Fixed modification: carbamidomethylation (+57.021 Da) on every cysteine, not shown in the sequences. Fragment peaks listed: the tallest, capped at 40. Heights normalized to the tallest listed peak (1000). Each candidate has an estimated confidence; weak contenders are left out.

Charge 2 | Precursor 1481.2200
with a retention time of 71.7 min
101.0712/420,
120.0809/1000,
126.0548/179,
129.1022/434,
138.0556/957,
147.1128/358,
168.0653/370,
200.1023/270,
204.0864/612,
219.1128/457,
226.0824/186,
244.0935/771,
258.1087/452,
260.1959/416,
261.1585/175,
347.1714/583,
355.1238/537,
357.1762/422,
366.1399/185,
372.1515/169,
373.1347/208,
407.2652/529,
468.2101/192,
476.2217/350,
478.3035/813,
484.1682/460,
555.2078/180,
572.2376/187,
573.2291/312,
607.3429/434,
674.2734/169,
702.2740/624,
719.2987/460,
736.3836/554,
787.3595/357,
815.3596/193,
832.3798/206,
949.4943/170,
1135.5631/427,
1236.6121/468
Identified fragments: immonium Q at 101.0712, immonium F at 120.0809, y1-H2O at 129.1022, y1 at 147.1128, int(AQ) at 200.1023, b2 at 219.1128, int(EN-H2O) at 226.0824, int(EN) at 244.0935, int(QE) at 258.1087, y2 at 260.1959, int(FL) at 261.1585, b3 at 347.1714, int(ENE-H2O) at 355.1238, int(NEL) at 357.1762, int(QEN) at 372.1515, int(ENE) at 373.1347, y3 at 407.2652, y4 at 478.3035, b5-NH3 at 573.2291, y5 at 607.3429, b6-NH3 at 702.2740, b6 at 719.2987, y6 at 736.3836, b7-NH3 at 815.3596, b7 at 832.3798, y8 at 949.4943, y10 at 1135.5631, y11 at 1236.6121
Best hit: FAQENELMFLETSALTGENVEEAFLK as its M+1 isotope
Confidence: probable, 90%
Modified residues: none | Formula: C132H202N30O45S | Bond coverage: 13 of 25 | Taxon: Homo sapiens

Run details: Origin (species): Homo sapiens. Sample conditions: material: ejaculated spermatozoa. The sample was digested using trypsin. The data were collected using HCD fragmentation.